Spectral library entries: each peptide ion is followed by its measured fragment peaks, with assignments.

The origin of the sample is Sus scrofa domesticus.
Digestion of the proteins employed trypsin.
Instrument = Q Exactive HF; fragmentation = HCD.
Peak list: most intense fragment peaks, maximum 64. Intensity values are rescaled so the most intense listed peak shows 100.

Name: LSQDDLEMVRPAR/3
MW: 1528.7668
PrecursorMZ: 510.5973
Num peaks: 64
110.072 7
112.087 4 imm(R-NH3)
120.081 4
125.108 7
129.103 9
136.076 3
147.113 5
155.118 6
157.134 4
158.093 3 y1-NH3
169.098 3 internal PA
173.129 32 a2
175.119 31 y1
181.061 9
183.113 4 b2-H2O
185.128 4
201.124 36 b2
213.088 4
216.098 13 internal SQ
226.083 3
227.066 4
229.117 5 internal DL
243.134 4 internal LE
244.093 4 internal QD
299.693 4 y5²⁺
319.672 6
326.179 5 y3-NH3
331.126 4 internal SQD
342.094 4
343.209 25 y3
359.118 4 internal QDD
361.219 3
365.213 30 y6²⁺
420.729 5 y7-H2O²⁺
427.184 4 b4-NH3
429.735 20 y7²⁺
437.888 17
451.883 4
482.284 11 y4-NH3
486.277 72 y8²⁺
490.231 8
525.752 4
534.783 4 y9-H2O²⁺
535.277 4 y9-NH3²⁺
543.790 51 y9²⁺
561.775 3
581.352 8 y5-NH3
584.216 4
601.305 56 y10²⁺
647.814 6
656.327 14 y11-H2O²⁺
656.822 46 y11-NH3²⁺
665.333 47 y11²⁺
676.322 4
682.323 8
691.331 4
699.842 10 y12-H2O²⁺
700.342 12 y12-NH3²⁺
708.849 100 y12²⁺
712.395 16 y6-NH3
713.390 4
713.841 9
791.389 7
841.435 14 y7-NH3
Assignment confidence: 0.99

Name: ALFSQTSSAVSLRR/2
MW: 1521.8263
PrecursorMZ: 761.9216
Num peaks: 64
112.088 14 imm(R-NH3)
120.081 100 imm(F)
129.103 24
133.044 13
136.076 7
143.118 8
147.114 5
157.134 47 a2
159.077 6 internal SA
175.119 84 y1
185.129 45 b2
216.099 9 internal SQ
227.104 5
230.060 6
233.166 6
234.124 19
235.107 13 internal FS
262.120 11
287.176 5
332.197 19 b3
333.156 6
401.219 9 b4-H2O
419.232 8 b4
488.781 6 y9²⁺
514.312 22 y4-NH3
531.339 7 y4
531.792 22
552.809 8 y10²⁺
596.327 23 y11²⁺
613.382 9 y5-NH3
648.339 10 b6
660.857 6 y12-H2O²⁺
661.349 8 y12-NH3²⁺
669.860 44 y12²⁺
684.418 10 y6-NH3
705.364 6
726.403 8 y13²⁺
739.915 19
744.402 15
746.913 16
752.917 70 precursor-H2O²⁺
753.910 22
754.401 6
755.421 8
771.446 15 y7-NH3
788.474 5 y7
802.443 6
812.434 16
858.486 26 y8-NH3
875.504 9 y8
893.454 6
959.528 33 y9-NH3
976.557 13 y9
1017.525 6
1045.540 10
1087.580 13 y10-NH3
1157.583 7
1174.621 25 b12-H2O
1191.633 11 y11
1321.710 11
1322.681 6
1348.715 18 b13
1366.742 17
1367.720 11
Assignment confidence: 0.99

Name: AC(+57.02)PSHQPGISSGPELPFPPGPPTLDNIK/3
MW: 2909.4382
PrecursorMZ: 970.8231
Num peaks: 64
217.134 8 internal PF-CO
227.103 10 internal PE
227.175 11
232.076 5 b2
245.129 5 internal PF
252.136 4 internal PPG
284.125 6 internal GPE
340.186 6 internal PEL
340.260 4
374.241 5 y3
449.257 6 y8²⁺
450.208 10 internal PSHQ
458.193 4
466.232 4
526.296 9 y10²⁺
570.247 5
574.820 100 y11²⁺
574.911 4
587.775 4
644.317 4
681.277 27 b6
703.317 5 b14²⁺
703.817 5 b14²⁺ 13C
717.375 6
725.348 4
759.857 4 b15²⁺
775.400 12
800.446 6 y7
838.428 9
872.421 3
888.473 4
889.446 7
897.508 19 y8
948.437 17 b9
950.440 4
954.531 21 y9
962.976 4
1002.533 7
1020.533 4
1035.473 6 b10
1051.582 35 y10
1078.560 4
1082.550 4
1104.500 4 b11-H2O
1130.621 7 y11-H2O
1148.632 75 y11
1161.523 5 b12-H2O
1174.527 7
1175.557 6
1179.533 8 b12
1192.584 5
1248.624 4
1249.626 5
1287.643 7
1295.706 6 y12
1392.752 27 y13
1405.609 11 b14
1451.684 6
1452.683 6
1490.702 4 a15
1493.757 4
1518.705 16 b15
1599.756 4
1762.821 10 b17
Assignment confidence: 0.99

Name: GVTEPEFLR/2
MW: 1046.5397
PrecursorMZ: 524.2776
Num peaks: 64
73.486 5
73.597 2
74.061 15 imm(T)
84.045 3 imm(E-H2O)
84.082 2
86.097 18 imm(L/I)
92.017 3
98.097 3
101.071 2
102.055 6 imm(E)
120.081 3 imm(F)
129.102 92 a2
130.050 2
136.076 2
140.071 4
143.118 21
147.113 2
157.097 35 b2
159.076 2
168.066 4
170.045 3
173.128 2 internal VT-CO
175.119 19 y1
181.097 1
183.113 2 internal VT-H2O
185.092 5
185.128 2
187.072 2
195.077 2
199.108 4 internal EP-CO
201.124 4 internal VT
203.103 27 internal TE-CO
209.092 2 internal EP-H2O
212.139 2
213.087 11 internal TE-H2O
213.124 6
227.103 9 internal EP
231.097 21 internal TE
240.134 31 b3-H2O
256.200 4
258.145 14 b3
261.159 2 internal FL
271.177 2 y2-NH3
288.204 4 y2
323.167 2
331.187 37 y5²⁺
338.135 2
341.182 8
369.177 7 b4-H2O
374.172 7 internal PEF
387.189 2 b4
406.699 3
418.243 3 y3-NH3
435.272 18 y3
489.277 2
546.303 2 y4-H2O
564.315 8 y4
618.319 2
644.339 5 y5-NH3
661.366 100 y5
731.407 2
772.388 4
790.408 9 y6
891.458 20 y7
Assignment confidence: 0.99

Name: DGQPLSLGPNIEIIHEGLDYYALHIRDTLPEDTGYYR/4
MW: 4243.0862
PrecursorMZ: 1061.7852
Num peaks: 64
298.176 35 internal PLS
301.115 37 b3
325.187 10 internal PNI
369.177 11
382.208 10 internal LGPN
393.250 13
398.167 12 b4
402.176 9
454.232 14 internal PNIE
511.251 16 b5
515.264 13
580.269 10 b6-H2O
624.336 13
659.316 100 y5
693.357 10 b7-H2O
711.367 11 b7
774.334 9 y6
921.516 9
932.496 24
932.966 18
933.482 25 b18-H2O²⁺
933.778 14
960.476 10 y16²⁺
982.496 10
987.002 31
987.250 24
1000.434 15 y8
1003.528 14
1014.770 9
1089.542 13
1102.564 12
1123.553 52 y18²⁺
1147.633 11
1159.575 32 y29³⁺
1165.554 10
1173.248 10
1178.586 66 y30³⁺
1181.071 11 y19²⁺
1214.571 19 y10
1216.283 16 y31³⁺
1216.609 47 y31³⁺ 13C
1239.623 12
1245.294 32 y32³⁺
1245.624 94 y32³⁺ 13C
1266.124 52 y21²⁺
1283.314 13
1284.614 15
1288.658 9
1309.661 10
1309.951 12
1310.328 15
1315.332 26 y34³⁺
1315.666 96 y34³⁺ 13C
1322.647 9
1328.134 55
1330.642 34 y22²⁺
1390.635 11 y23-NH3²⁺
1399.163 64 y23²⁺
1455.711 43 y24²⁺
1465.753 16
1512.239 20 y25²⁺
1576.773 29 y26²⁺
1634.312 12
1739.359 17
Assignment confidence: 0.99

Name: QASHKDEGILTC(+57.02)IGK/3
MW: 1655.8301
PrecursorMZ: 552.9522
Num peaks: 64
120.081 18
129.103 53 y1-H2O
130.086 16 y1-NH3
133.043 16 imm(C(cam))
136.076 26
141.102 13
143.118 33
147.113 19 y1
154.097 13
155.081 19
171.113 25
172.108 13 a2
175.120 28
201.124 88
204.134 58 y2
225.098 18
229.118 16
250.118 17
262.087 21
267.642 16 b5-H2O²⁺
272.172 19
284.162 13
304.163 16
312.178 56
316.152 16
317.219 30 y3
325.157 16 b6-H2O²⁺
325.652 13 b6-NH3²⁺
357.161 14 internal LTC(+57.02)-H2O
375.169 29 internal LTC(+57.02)
405.189 12
406.187 16 b4-H2O
418.684 12 b8-NH3²⁺
424.199 25 b4
452.222 25
460.735 37
461.225 100
474.733 18 b9-H2O²⁺
475.229 24 b9-NH3²⁺
477.251 31 y4
478.247 13
497.284 64
517.774 18
531.274 14 b10-H2O²⁺
546.949 32 precursor-H2O³⁺
547.281 41 precursor-NH3³⁺
578.299 94 y5
586.281 14
648.314 13
654.299 21
663.289 26
664.309 15
691.383 88 y6
729.378 16 y13²⁺
741.334 26
778.319 15
836.342 31
837.364 17
861.491 12 y8
879.367 13
888.397 24
949.442 26 b9-NH3
1048.432 13
1106.573 17
Assignment confidence: 0.99